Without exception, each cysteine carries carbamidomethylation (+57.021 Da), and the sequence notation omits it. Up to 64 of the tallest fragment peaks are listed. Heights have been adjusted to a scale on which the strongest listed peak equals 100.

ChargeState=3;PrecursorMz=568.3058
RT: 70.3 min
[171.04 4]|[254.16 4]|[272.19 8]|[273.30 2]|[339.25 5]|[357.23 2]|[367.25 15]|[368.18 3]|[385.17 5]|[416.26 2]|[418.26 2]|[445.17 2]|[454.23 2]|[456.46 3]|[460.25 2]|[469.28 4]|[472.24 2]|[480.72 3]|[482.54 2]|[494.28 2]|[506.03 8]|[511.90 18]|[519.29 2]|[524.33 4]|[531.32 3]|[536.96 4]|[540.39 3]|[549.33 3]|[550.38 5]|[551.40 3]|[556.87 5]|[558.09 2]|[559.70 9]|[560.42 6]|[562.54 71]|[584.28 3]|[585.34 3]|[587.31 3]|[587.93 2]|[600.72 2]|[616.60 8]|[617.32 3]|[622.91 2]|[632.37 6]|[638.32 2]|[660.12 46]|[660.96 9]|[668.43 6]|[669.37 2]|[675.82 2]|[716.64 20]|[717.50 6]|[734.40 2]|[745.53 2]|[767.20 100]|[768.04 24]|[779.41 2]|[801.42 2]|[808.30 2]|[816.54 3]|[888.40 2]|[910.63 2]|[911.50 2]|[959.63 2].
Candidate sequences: {"GITISIAHIEYQTEK": "confident"}
Bonds covered: 8 of 14; Protein match: Elongation factor Tu (tuf, U1G9Y4); Location: 62-76; Organism: Cutibacterium granulosum; Precursor neutral mass: 1701.896 Da; Residues whose order the peaks leave open: G1-I2, I9-E10, Y11-K15
Annotated peaks: b2+ at 171.04, b3-H2O+ at 254.16, b3+ at 272.19, b4-H2O+ at 367.25, b4-H2O+ isotope at 368.18, b4+ at 385.17, b5+ at 472.24, y13+++ at 511.90, y8++ at 524.33, y9++ at 559.70, precursor-H2O+++ at 562.54, b6+ at 585.34, y10++ at 616.60, y11++ at 660.12, y5+ at 668.43, y5+ isotope at 669.37, y12++ at 716.64, y13++ at 767.20, y7+ at 910.63

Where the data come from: The sample is from Cutibacterium granulosum DSM 20700. For digestion, trypsin was used. Acquisition details: instrument Orbitrap Fusion Lumos, fragmentation CID. Fragment tolerance: 0.5 m/z.